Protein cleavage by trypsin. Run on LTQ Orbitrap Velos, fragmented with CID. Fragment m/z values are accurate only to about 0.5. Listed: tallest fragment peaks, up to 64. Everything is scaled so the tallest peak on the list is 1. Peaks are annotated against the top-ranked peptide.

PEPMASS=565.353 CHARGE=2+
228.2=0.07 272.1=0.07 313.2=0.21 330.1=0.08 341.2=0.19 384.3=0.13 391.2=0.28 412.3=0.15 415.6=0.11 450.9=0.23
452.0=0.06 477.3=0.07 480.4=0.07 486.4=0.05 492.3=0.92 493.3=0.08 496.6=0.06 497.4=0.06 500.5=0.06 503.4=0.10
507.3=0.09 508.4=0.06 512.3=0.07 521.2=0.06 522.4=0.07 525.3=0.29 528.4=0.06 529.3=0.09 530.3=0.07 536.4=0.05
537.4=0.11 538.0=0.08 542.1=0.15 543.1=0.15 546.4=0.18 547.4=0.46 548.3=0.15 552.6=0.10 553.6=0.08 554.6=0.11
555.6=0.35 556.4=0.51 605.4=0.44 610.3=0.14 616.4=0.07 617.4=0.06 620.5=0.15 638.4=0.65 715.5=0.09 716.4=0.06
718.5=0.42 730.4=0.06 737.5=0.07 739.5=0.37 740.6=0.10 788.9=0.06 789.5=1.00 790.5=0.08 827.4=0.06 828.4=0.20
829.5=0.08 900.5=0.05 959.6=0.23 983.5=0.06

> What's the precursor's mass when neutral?
A neutral mass of 1128.691 Da follows from (m/z − 1.00728) × 2.

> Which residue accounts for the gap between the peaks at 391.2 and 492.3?
Difference 101.1, in line with threonine (T) (residue mass 101.0).

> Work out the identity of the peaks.
| m/z | ion |
|---|---|
| 228.2 | b3 |
| 313.2 | a4 |
| 341.2 | b4 |
| 384.3 | a5 |
| 391.2 | y3 |
| 412.3 | b5 |
| 480.4 | y9++ |
| 492.3 | y4 |
| 493.3 | y4 M+1 |
| 497.4 | a6 |
| 507.3 | b6-H2O |
| 525.3 | b6 |
| 556.4 | p-H2O++ |
| 605.4 | y5 |
| 620.5 | b7-H2O |
| 638.4 | b7 |
| 718.5 | y6 |
| 739.5 | b8 |
| 740.6 | b8 M+1 |
| 789.5 | y7 |
| 790.5 | y7 M+1 |
| 959.6 | y9 |
| 983.5 | b10 |

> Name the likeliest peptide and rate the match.
GLGIALITPFK (confident)

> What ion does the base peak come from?
mz=789.5; ion=y7; description=the last 7 residues (ALITPFK), charge 1+

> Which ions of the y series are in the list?
y3, y4, y5, y6, y7 and y9.

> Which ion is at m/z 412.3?
The ion b5 accounts for m/z 412.3: the first 5 residues (GLGIA), charge 1+.